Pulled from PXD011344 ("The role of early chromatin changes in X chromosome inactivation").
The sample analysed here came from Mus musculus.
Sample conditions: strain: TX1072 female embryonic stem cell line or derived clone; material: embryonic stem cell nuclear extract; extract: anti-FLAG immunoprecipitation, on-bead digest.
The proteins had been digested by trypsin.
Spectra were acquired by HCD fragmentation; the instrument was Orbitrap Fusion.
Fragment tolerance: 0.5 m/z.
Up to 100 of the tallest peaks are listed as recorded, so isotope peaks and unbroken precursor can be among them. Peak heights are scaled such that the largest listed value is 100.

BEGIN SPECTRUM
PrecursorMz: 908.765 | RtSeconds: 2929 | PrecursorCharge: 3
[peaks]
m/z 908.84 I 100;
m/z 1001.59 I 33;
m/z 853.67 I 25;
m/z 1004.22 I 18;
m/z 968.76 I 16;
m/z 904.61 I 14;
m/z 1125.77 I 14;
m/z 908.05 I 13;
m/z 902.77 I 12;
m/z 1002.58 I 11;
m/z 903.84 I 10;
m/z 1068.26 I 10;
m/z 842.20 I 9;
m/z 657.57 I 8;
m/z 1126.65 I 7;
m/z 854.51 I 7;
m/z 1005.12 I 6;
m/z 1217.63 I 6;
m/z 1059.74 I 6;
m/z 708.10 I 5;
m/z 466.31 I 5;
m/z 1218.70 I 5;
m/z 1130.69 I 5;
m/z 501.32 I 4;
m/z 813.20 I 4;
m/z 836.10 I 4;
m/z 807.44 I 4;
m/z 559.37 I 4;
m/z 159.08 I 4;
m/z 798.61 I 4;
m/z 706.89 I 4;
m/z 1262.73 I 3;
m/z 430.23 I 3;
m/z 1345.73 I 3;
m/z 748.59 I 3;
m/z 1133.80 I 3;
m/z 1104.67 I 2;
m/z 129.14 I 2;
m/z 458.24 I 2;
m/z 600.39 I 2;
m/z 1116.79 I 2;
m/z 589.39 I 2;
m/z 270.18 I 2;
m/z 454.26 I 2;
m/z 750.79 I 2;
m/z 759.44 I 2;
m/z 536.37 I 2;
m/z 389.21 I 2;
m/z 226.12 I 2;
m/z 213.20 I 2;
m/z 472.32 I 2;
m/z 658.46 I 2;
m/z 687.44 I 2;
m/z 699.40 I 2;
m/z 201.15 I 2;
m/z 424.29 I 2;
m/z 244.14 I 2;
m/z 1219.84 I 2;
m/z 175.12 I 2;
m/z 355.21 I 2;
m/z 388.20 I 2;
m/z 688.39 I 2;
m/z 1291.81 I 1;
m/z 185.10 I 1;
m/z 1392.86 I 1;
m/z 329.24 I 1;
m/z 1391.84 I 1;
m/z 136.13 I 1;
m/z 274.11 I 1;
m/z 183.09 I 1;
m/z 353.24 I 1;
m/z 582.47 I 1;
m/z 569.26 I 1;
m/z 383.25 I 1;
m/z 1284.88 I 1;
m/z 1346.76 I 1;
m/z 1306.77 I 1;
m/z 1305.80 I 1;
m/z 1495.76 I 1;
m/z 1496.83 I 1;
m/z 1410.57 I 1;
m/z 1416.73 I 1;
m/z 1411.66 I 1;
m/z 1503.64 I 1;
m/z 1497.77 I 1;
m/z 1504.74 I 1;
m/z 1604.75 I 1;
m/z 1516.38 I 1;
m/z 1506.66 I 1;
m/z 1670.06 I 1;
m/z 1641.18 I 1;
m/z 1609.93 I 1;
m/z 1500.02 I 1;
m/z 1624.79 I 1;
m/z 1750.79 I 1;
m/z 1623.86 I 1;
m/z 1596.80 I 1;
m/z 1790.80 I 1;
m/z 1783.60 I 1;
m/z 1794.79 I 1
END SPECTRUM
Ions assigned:
175.12	y1 +R
329.24	y3 +PG
430.23	y4 +T
559.37	y5 +E
657.57	y11^2
708.10	y12^2 +T
853.67	y15^2 +PGH
968.76	y17^2 +ET
1004.22	y18^2 +A
1068.26	y19^2 +Q
1125.77	y20^2 +D
750.79	y20^3
813.20	y21^3 +W
1305.80	y23^2 +SS
201.15	b2 +LS
589.39	b5 +SWD
1410.57	b13
466.31	y12-18^3
183.09	b2-18
270.18	b3-18
842.20	y22^3 or y7-18
902.77	precursor-18^3
159.08	W immonium
1411.66	b13 iso1
Best hit: LSSWDQAETPGHTPSLRWDETPGR with an M+1 precursor (fairly high)
Chemical formula: C118H175N35O40
Calculated mass: 2722.2736 Da
Share of listed intensity explained: 33%
From protein: Splicing factor 3B subunit 1 (Sf3b1, Q99NB9)
Location: 215-238
Measured neutral mass: 2723.273 Da (M+1 peak)